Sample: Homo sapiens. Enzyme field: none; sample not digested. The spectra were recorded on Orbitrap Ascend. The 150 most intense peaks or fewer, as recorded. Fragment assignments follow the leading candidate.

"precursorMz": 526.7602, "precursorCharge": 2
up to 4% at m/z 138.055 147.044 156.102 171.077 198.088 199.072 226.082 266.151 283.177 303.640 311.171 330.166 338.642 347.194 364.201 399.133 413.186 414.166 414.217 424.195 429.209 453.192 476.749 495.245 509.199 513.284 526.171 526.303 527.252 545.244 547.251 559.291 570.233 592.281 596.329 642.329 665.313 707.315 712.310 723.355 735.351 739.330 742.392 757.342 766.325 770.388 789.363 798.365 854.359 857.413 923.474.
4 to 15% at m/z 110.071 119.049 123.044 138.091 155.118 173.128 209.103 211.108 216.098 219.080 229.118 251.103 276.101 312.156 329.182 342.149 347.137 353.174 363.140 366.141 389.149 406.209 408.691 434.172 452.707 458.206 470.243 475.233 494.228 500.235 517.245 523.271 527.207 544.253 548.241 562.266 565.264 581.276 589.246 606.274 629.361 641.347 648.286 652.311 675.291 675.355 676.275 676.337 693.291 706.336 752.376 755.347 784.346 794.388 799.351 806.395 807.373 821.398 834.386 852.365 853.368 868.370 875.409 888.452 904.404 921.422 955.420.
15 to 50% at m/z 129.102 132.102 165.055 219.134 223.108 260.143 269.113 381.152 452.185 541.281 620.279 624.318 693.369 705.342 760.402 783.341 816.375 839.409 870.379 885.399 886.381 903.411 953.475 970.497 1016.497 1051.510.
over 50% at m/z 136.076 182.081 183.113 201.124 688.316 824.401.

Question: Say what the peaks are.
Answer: a2 (201.124) | y7 (824.401) | b6-H2O (688.316) | y2 (219.134) | b5-H2O (541.281) | b7-H2O (816.375) | y6 (693.369) | y7-CH4SO (760.402) | y1 (132.102) | b8-H2O (903.411) | b2 (229.118) | b3-H2O (342.149) | y7-NH3 (807.373) | b2-H2O (211.108) | b7 (834.386) | y3-H2O (329.182) | b4-H2O (470.243) | y6-NH3 (676.337) | y7-H2O (806.395) | int AM(+15.99)QS (434.172) | y6-CH4SO (629.361) | int KAM(+15.99)Q (475.233) | b7-H2O++ (408.691) | y4 (494.228) | int AM(+15.99)Q (347.137) | y5 (565.264) | y5-NH3 (548.241) | y6-H2O (675.355) | b8 (921.422) | y3-NH3 (330.166) | y3 (347.194) | b5 (559.291) | y5-H2O (547.251) | b7-CH4SO (770.388) | b6-CH4SO (642.329) | y8 (923.474)

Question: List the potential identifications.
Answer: EVMKAM(+15.99)QSL 99%
Likely co-fragmented peptide: NEHAPAYSY/2 at m/z 526.23, with y1 (182.081) | y2 (269.113) | b3 (381.152) | b6 (620.279) | b7 (783.341) | b8 (870.379)